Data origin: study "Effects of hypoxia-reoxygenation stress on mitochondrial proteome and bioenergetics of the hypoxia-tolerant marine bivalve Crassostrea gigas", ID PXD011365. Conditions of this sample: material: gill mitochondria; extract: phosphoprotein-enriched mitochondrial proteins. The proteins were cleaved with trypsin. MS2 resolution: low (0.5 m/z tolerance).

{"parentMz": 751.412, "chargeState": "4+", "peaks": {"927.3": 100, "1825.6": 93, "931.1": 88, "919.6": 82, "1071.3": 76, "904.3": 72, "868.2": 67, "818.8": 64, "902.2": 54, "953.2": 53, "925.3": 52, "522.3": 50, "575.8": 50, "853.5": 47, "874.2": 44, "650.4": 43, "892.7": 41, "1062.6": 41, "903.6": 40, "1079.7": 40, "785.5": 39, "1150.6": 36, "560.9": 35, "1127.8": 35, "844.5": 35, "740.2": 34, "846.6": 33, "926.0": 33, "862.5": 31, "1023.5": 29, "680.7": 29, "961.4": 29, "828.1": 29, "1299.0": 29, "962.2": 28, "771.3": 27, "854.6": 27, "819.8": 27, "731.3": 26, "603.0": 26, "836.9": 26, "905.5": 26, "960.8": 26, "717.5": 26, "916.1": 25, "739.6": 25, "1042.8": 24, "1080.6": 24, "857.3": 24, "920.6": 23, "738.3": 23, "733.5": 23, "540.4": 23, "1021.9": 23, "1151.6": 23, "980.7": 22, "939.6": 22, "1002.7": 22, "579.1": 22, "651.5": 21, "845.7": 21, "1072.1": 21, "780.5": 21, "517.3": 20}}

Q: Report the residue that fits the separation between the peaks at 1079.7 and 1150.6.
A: gap=70.9; residue=alanine (A); residue mass=71.0

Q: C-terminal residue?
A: K, that is, lysine.

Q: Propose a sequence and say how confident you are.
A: {"VIVAINKDPEAPIFQVADYGIVQDLFK": 0.99}

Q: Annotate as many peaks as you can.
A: {"y4": 522.3, "y5": 650.4, "y7": 862.5, "y8": 919.6, "y16^2": 927.3, "y23^3": 874.2, "y25^3": 931.1, "b8": 853.5, "b10": 1079.7, "b10^2": 540.4, "b11": 1150.6, "b11^2": 575.8, "b15^2": 818.8, "b16^2": 868.2, "b17^2": 903.6, "b18^2": 961.4, "b19^2": 1042.8, "b20^2": 1071.3, "b21^2": 1127.8, "b24^2": 1299.0, "y6-H2O": 731.3, "y13-H2O^2": 739.6, "y5 13C": 651.5, "b8 13C": 854.6, "y8 13C": 920.6, "b10 13C": 1080.6, "b11 13C": 1151.6}